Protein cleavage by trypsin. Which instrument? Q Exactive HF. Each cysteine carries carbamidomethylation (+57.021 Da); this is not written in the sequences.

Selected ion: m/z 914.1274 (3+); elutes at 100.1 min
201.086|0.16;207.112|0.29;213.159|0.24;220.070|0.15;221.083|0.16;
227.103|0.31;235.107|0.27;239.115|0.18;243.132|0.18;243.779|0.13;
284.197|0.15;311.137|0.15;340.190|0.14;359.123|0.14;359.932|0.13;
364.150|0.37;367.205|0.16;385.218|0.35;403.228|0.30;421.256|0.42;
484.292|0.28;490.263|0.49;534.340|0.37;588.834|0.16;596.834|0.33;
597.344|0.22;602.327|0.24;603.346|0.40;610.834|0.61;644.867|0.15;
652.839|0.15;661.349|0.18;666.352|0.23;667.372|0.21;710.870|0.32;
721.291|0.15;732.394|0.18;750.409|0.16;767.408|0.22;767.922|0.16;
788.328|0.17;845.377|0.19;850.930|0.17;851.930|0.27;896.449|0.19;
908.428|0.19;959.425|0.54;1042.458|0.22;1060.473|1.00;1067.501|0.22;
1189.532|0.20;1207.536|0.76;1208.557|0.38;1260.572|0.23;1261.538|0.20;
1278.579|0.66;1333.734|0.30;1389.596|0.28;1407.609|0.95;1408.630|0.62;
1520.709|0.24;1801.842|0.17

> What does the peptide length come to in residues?
24 residues in total.

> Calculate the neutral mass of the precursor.
2739.360 Da, calculated as (m/z − 1.00728) × 3.

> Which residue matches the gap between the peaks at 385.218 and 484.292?
The step is 99.074; valine (V) has residue mass 99.068 and matches it.

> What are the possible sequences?
VLAHISKDENLIEAFTNDMDVHTK (prob. 99%)

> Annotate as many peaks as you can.
y9 1060.473, y12 1407.609, y10 1207.536, y11 1278.579, b11(2+) 610.834, y8 959.425, b4 421.256, b5 534.340, y3 385.218, b12 1333.734, y4 484.292, y12-H2O 1389.596, y13 1520.709, b11-NH3(2+) 602.327, b2 213.159, y11-H2O 1260.572, b14(2+) 767.408, y9-H2O 1042.458, b12(2+) 667.372, y10-H2O 1189.532, y11-NH3 1261.538, y7 845.377, internal HT 239.115, internal IE 243.132, y3-H2O 367.205, internal EA 201.086, b3 284.197

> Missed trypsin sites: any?
Yes; the enzyme missed 1, after K7.

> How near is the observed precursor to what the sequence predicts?
The m/z should be 914.1252 in theory, so the error is +2.4 ppm.

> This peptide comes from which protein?
DNA polymerase I (polA, A0ABN3ZCW4), residues 665 to 688.

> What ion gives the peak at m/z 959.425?
m/z 959.425 represents y8, namely the last 8 residues (NDMDVHTK), charge 1+.